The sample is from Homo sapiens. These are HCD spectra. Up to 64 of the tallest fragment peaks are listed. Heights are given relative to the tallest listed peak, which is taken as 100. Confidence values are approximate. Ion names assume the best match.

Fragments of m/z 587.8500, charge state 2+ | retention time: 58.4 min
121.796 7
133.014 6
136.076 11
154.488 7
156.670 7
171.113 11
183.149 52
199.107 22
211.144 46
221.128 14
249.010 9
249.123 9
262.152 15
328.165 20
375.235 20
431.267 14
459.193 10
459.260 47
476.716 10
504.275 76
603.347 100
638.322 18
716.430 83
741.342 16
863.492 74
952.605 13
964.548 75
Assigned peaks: y2 +SR = 262.15; y3 +L = 375.24; y4 +E = 504.28; y5 +V = 603.35; y6 +L = 716.43; y7 +F = 863.49; y8 +T = 964.55; b2 +LP = 211.14; b4 +TF = 459.26; a2 = 183.15; a4 = 431.27; int. PT-CO = 171.11; int. PT = 199.11; int. TF-CO = 221.13; int. TF = 249.12
Interpretation: LPTFLVELSR - 90%
Mods: none | Molecular formula: C55H91N13O15 | Calculated monoisotopic mass: 1173.6758 Da | Error: +8.2 ppm | Bond coverage: 7 of 9 | Source protein: Importin subunit beta-1 (KPNB1, Q14974) | Residues: 33-42 | Observed mass: 1173.685 Da